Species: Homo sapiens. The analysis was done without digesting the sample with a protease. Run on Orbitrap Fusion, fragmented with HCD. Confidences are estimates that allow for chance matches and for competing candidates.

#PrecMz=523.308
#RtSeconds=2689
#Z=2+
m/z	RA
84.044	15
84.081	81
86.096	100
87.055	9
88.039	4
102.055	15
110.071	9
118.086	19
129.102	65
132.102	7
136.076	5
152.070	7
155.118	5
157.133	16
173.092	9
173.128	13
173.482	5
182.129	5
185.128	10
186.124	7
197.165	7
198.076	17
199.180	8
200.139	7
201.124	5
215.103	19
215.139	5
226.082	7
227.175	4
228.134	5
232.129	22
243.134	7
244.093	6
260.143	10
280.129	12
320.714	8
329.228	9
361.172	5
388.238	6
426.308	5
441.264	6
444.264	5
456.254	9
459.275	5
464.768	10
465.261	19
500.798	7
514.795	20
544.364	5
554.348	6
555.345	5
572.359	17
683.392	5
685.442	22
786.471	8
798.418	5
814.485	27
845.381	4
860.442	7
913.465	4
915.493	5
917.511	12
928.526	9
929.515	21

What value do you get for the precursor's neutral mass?
Neutral mass: 1044.601 Da; formula: (m/z − 1.00728) × 2.

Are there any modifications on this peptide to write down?
No, none.

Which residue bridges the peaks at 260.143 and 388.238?
The match is lysine (K): gap 128.095, residue mass 128.095.

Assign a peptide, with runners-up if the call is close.
KMKALIENV
ID confidence: 99%
Alternatives: -

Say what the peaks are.
  118.086 y1
  232.129 y2
  361.172 y3
  786.471 y7
  917.511 y8
  260.143 b2
  388.238 b3
  459.275 b4
  572.359 b5
  685.442 b6
  814.485 b7
  928.526 b8
  464.768 b8 2+
  215.103 y2-NH3
  441.264 b4-H2O
  554.348 b5-H2O
  544.364 a5
  514.795 p-NH3 2+
  157.133 int. AL-CO
  185.128 int. AL
  199.180 int. LI-CO
  200.139 int. KA
  215.139 int. IE-CO
  226.082 int. EN-H2O
  227.175 int. LI
  243.134 int. IE
  244.093 int. EN
  426.308 int. KALI
  444.264 int. MKAL
  84.044 immonium E-H2O
  84.081 immonium K-NH3
  86.096 immonium L/I
  87.055 immonium N
  102.055 immonium E

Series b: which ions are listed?
b2, b3, b4, b5, b6, b7 and b8.

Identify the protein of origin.
Mitochondrial fission regulator 1 (MTFR1, Q15390), residues 322 to 330.

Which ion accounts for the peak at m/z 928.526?
m/z: 928.526 | Ion: b8 | Description: the first 8 residues (KMKALIEN), charge 1+

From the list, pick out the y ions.
y1, y2, y3, y7 and y8.